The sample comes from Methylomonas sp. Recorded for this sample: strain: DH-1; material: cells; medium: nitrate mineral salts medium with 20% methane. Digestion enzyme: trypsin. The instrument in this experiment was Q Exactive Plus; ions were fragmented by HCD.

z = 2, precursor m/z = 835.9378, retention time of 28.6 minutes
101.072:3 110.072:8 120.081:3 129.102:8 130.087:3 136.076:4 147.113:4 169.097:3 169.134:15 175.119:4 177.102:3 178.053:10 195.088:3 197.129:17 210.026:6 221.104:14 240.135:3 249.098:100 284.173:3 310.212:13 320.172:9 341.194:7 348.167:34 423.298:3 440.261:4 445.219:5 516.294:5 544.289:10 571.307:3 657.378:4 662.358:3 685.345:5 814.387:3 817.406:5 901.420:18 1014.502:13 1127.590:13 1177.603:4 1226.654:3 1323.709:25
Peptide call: [Gln->pyro-Glu]-QHVPVLISENMVGHK
Confidence: 99%
Calculated mass: 1669.8610 Da | Matched intensity: 89% | Bond coverage: 13 of 14 | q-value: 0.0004 | Order not fixed by the main ion series: Q1-H2
Assignments:
- 101.072: imm Q
- 110.072: imm H
- 129.102: y1-H2O
- 130.087: y1-NH3
- 147.113: y1
- 169.134: internal-VP-CO
- 195.088: internal-GH
- 197.129: internal-VP
- 221.104: a2
- 249.098: b2
- 284.173: y2
- 310.212: internal-PVL
- 320.172: a3
- 341.194: y3
- 348.167: b3
- 423.298: internal-PVLI
- 440.261: y4
- 445.219: b4
- 516.294: a5
- 544.289: b5
- 571.307: y5
- 657.378: b6
- 662.358: y12++
- 685.345: y6
- 814.387: y7
- 901.420: y8
- 1014.502: y9
- 1127.590: y10
- 1226.654: y11
- 1323.709: y12